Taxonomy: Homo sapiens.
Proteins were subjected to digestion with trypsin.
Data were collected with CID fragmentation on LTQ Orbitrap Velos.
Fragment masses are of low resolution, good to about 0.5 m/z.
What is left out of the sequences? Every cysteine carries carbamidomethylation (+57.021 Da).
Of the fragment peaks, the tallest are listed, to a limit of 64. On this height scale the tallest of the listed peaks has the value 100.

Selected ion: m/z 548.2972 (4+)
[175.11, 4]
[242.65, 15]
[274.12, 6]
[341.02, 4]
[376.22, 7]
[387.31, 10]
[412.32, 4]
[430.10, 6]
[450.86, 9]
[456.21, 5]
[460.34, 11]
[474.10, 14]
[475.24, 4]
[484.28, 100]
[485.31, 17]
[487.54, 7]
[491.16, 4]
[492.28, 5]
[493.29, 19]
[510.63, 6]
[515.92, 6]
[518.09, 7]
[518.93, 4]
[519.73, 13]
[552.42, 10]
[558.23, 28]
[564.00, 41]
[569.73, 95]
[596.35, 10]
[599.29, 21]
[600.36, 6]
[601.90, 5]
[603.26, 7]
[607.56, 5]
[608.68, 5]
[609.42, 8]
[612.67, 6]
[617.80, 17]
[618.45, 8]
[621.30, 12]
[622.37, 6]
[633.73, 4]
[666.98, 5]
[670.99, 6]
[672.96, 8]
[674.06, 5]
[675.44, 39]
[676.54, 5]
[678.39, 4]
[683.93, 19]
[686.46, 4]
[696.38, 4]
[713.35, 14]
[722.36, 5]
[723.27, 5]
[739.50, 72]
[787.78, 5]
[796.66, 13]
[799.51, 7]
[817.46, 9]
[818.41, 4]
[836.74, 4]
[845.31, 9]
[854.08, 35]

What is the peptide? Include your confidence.
KKVDLVVHPSMDQNDPLVR
Reliability: confident, 99%

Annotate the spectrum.
175.11 -> y1, 242.65 -> y4++, 274.12 -> y2, 387.31 -> y3, 450.86 -> b12+++, 460.34 -> b8++, 484.28 -> y4, 485.31 -> y4 13C, 493.29 -> b13+++, 552.42 -> b10++, 569.73 -> b15+++, 599.29 -> y5, 600.36 -> y5 13C, 617.80 -> b11++, 672.96 -> b18+++, 675.44 -> b12++, 713.35 -> y6, 739.50 -> b13++, 796.66 -> b14++, 854.08 -> b15++

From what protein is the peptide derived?
General transcription factor 3C polypeptide 1 (GTF3C1, Q12789), residues 686 to 704.